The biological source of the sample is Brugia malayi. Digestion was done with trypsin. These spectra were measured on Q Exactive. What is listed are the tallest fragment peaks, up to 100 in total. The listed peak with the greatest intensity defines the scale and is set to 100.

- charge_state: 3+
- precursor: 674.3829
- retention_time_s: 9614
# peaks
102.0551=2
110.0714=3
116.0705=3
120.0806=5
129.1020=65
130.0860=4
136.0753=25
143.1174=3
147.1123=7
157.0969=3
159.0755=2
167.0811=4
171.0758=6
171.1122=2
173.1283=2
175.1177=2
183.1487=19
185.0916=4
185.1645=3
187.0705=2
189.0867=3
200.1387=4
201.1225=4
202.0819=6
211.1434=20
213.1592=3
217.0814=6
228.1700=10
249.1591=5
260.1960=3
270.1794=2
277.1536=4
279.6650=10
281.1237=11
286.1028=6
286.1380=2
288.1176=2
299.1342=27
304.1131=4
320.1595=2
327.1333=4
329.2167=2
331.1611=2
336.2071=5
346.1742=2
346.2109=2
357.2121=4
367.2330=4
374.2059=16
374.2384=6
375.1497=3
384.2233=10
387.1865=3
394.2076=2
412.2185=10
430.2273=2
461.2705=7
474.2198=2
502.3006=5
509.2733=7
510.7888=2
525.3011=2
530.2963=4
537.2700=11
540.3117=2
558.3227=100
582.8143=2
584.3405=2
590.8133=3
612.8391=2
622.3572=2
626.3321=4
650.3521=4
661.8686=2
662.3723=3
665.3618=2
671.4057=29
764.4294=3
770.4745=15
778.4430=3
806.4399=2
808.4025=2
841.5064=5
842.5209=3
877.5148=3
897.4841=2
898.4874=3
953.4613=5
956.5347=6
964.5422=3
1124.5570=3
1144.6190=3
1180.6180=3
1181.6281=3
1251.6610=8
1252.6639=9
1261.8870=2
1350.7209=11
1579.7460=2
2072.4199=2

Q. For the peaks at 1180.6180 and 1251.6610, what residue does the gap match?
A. The residue mass of alanine (A) is 71.0371, which matches the gap of 71.0430.

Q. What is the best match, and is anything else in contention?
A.
- VKPLYYLSTDAVIPSNLK (confidence 99%)

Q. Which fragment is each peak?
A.
* 129.1020 = y1-H2O
* 130.0860 = y1-NH3
* 136.0753 = imm(Y)
* 143.1174 = int AV-CO
* 147.1123 = y1
* 157.0969 = int PS-CO
* 159.0755 = int DA-CO
* 167.0811 = int PS-H2O
* 171.0758 = int ST-H2O
* 171.1122 = int AV
* 173.1283 = int LS-CO
* 185.0916 = int PS
* 185.1645 = int VI-CO
* 187.0705 = int DA
* 189.0867 = int ST
* 201.1225 = int LS
* 202.0819 = int SN
* 211.1434 = b2-NH3
* 213.1592 = int VI
* 217.0814 = int TD
* 228.1700 = b2
* 249.1591 = int LY-CO
* 260.1960 = y2
* 277.1536 = int LY
* 279.6650 = y5++
* 281.1237 = int PSN-H2O
* 286.1028 = int STD-H2O
* 286.1380 = int DAV
* 288.1176 = int TDA
* 299.1342 = int PSN
* 304.1131 = int STD
* 327.1333 = int YY
* 336.2071 = y6++
* 357.2121 = y3-NH3
* 374.2059 = b6-NH3++
* 374.2384 = y3
* 375.1497 = int STDA
* 387.1865 = int TDAV
* 412.2185 = int IPSN
* 461.2705 = y4
* 502.3006 = int KPLY
* 537.2700 = int PLYY
* 540.3117 = y5-H2O
* 558.3227 = y5
* 584.3405 = b5-NH3
* 590.8133 = b10++
* 626.3321 = b11++
* 650.3521 = int PLYYL
* 671.4057 = y6
* 764.4294 = b6
* 770.4745 = y7
* 841.5064 = y8
* 877.5148 = b7
* 897.4841 = y16++
* 956.5347 = y9
* 964.5422 = b8
* 1144.6190 = y11
* 1180.6180 = b10
* 1181.6281 = b10 iso1
* 1251.6610 = b11
* 1252.6639 = b11 iso1
* 1350.7209 = b12

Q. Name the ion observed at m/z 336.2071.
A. Ion y6++ is the peak at m/z 336.2071: the last 6 residues (IPSNLK), charge 2+.

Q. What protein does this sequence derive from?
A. Fatty acid synthase (Bm2014, A0A4E9F532), residues 770 to 787.

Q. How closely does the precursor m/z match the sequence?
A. Calculated m/z: 674.3821; error: +1.2 ppm.

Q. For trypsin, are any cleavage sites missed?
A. None were missed.